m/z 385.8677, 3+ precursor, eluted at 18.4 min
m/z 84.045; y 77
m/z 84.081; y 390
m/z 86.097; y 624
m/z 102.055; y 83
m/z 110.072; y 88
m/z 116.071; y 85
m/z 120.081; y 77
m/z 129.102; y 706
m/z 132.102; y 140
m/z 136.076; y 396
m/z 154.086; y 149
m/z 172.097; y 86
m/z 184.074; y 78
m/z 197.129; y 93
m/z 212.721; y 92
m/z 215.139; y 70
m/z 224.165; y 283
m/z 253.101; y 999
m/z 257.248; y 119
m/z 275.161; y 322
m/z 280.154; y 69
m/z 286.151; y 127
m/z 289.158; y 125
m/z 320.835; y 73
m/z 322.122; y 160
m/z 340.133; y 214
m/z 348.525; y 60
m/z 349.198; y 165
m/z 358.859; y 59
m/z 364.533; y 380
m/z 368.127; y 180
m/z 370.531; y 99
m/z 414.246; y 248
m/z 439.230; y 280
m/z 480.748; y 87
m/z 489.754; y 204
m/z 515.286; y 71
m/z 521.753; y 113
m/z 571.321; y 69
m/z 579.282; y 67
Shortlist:
  REKYGDKM[Oxidation]L (confidence 0.99)
Chemical formula: C49H82N14O16S | Calculated mass: 1154.5754 Da | Precursor error: +5.1 ppm | Share of listed intensity explained: 40% | Bond coverage: 5 of 8 | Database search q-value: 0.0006 | Protein match: Eukaryotic translation initiation factor 3 subunit L (EIF3L, Q9Y262) | Protein's organism: Homo sapiens
Matched peaks:
84.045: immonium E-H2O
84.081: immonium K-NH3
86.097: immonium L/I
102.055: immonium E
132.102: y1
136.076: immonium Y
215.139: y2-CH4SO
280.154: b4-H2O 2+
286.151: b2
289.158: b4 2+
364.533: p-CH4SO 3+
414.246: b3
439.230: b7 2+
515.286: y5-CH4SO
579.282: y5

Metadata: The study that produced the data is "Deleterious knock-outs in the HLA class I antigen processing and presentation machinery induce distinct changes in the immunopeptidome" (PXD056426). The sample material stems from Homo sapiens. Sample conditions: strain: HAP1; material: cultured cells; extract: HLA class I immunopeptides (W6/32 immunoprecipitation). No digest: the peptides were measured without adding a protease. Tandem mass spectra were obtained on Q Exactive HF by means of HCD fragmentation.